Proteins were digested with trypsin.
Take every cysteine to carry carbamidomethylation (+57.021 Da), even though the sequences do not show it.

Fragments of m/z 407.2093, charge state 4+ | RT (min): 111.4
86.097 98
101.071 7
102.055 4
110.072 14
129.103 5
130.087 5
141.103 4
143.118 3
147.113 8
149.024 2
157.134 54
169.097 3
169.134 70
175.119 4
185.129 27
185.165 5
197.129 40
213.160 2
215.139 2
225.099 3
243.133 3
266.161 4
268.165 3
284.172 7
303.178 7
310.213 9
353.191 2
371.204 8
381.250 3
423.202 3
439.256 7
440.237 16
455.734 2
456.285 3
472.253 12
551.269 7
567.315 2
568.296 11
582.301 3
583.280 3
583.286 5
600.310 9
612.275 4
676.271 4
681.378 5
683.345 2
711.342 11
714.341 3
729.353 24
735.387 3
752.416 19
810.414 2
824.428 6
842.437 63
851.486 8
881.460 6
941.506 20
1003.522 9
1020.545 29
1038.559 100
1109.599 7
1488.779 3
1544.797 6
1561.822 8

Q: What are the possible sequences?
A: M[Oxidation]DREQVVALQHQR - very strong, 99%

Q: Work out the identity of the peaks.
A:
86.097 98 imm. L/I
101.071 7 imm. Q
102.055 4 imm. E
110.072 14 imm. H
129.103 5 ?
130.087 5 ?
141.103 4 ?
143.118 3 ?
147.113 8 ?
149.024 2 ?
157.134 54 ?
169.097 3 ?
169.134 70 ?
175.119 4 y1
185.129 27 ?
185.165 5 ?
197.129 40 ?
213.160 2 ?
215.139 2 ?
225.099 3 ?
243.133 3 ?
266.161 4 ?
268.165 3 ?
284.172 7 ?
303.178 7 y2
310.213 9 ?
353.191 2 ?
371.204 8 ?
381.250 3 ?
423.202 3 ?
439.256 7 ?
440.237 16 y3
455.734 2 ?
456.285 3 ?
472.253 12 ?
551.269 7 y4-NH3
567.315 2 ?
568.296 11 y4
582.301 3 ?
583.280 3 ?
583.286 5 ?
600.310 9 ?
612.275 4 b5-CH4SO
676.271 4 b5
681.378 5 y5
683.345 2 ?
711.342 11 b6-CH4SO
714.341 3 ?
729.353 24 ?
735.387 3 y6-NH3
752.416 19 y6
810.414 2 b7-CH4SO
824.428 6 ?
842.437 63 ?
851.486 8 y7
881.460 6 ?
941.506 20 ?
1003.522 9 ?
1020.545 29 ?
1038.559 100 ?
1109.599 7 ?
1488.779 3 ?
1544.797 6 ?
1561.822 8 ?

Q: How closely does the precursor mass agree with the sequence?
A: The expected m/z is 407.2099, making the error -1.4 ppm.

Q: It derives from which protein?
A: FrxA (A0A0U2URL1, Helicobacter pylori), residues 1 to 13; number of other genes with the same peptide: 11.

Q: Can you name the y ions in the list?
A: y1, y2, y3, y4, y5, y6 and y7.

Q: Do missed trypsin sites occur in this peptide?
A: 1 (after R3).